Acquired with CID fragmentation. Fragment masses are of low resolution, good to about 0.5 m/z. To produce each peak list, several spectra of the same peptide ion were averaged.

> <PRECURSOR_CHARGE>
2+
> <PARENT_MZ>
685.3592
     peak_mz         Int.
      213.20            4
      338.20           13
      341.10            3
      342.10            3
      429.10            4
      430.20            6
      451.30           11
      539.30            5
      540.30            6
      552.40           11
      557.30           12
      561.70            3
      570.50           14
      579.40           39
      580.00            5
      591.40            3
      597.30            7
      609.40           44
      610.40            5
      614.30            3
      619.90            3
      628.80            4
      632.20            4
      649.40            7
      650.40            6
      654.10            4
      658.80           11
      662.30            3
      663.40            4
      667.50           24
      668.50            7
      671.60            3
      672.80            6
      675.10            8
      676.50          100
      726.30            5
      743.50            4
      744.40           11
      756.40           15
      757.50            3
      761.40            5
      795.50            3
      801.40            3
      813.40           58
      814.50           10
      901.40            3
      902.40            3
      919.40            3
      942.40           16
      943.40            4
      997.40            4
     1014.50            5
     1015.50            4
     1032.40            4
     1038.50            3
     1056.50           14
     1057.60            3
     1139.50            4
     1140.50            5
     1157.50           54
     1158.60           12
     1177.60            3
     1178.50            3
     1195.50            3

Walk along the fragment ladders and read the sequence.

Precursor m/z 685.3592 at 2+ works out to 1368.704 Da neutral mass.

The y ions, taken from the C-terminus, build up from water plus a proton (19.018):
y2 338.20: +319.18 = a gap that may be R + Y (this step gives no order)
y3 451.30: +113.10 = L/I
y4 552.40: +101.10 = T
y5 609.40: +57.00 = G
y6 756.40: +147.00 = F
y7 813.40: +57.00 = G
y8 942.40: +129.00 = E
y9 1056.50: +114.10 = N
y10 1157.50: +101.00 = T
Last y ion to MH+: 212.21 = a gap that may be D + P, or L/I + V (this step gives no order)

b series read N-terminus first; origin at a proton (1.007):
b2 213.20: +212.19 = a gap that may be D + P, or L/I + V (this step gives no order)
b(n) 557.30: +344.10 = an unread stretch
b(n) 614.30: +57.00 = G
b(n) 761.40: +147.10 = F
b(n) 919.40: +158.00 = a gap that may be A + S, or G + T (this step gives no order)
b(n) 1032.40: +113.00 = L/I
b(n) 1195.50: +163.10 = Y
Beyond the last b ion, up to the whole peptide (MH+, less water): 156.20 = R

Reading, N- to C-terminus: [212.19]TNEGFGTLYR (unresolved stretches are given as masses). I and L are not distinguished.

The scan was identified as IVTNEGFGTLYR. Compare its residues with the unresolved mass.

- IV: calculated 212.152, observed 212.19
Peptide mass: 1368.704 Da (calculated).

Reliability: 0.99
Peak identities: b2 213.20, y2 338.20, y3 451.30, b5-H2O 539.30, b5-NH3 540.30, y4 552.40, b5 557.30, y10-H2O++ 570.50, y10++ 579.40, y5-H2O 591.40, b6-NH3 597.30, y5 609.40, y5 isotope 610.40, b6 614.30, y11++ 628.80, parent-H2O++ 676.50, b7-H2O 743.50, b7-NH3 744.40, y6 756.40, y6 isotope 757.50, b7 761.40, y7-H2O 795.50, b8-NH3 801.40, y7 813.40, y7 isotope 814.50, b9-H2O 901.40, b9 919.40, y8 942.40, y8 isotope 943.40, b10-H2O 1014.50, b10 1032.40, y9-H2O 1038.50, y9 1056.50, y9 isotope 1057.60, y10-H2O 1139.50, y10-NH3 1140.50, y10 1157.50, y10 isotope 1158.60, b11-H2O 1177.60, b11-NH3 1178.50, b11 1195.50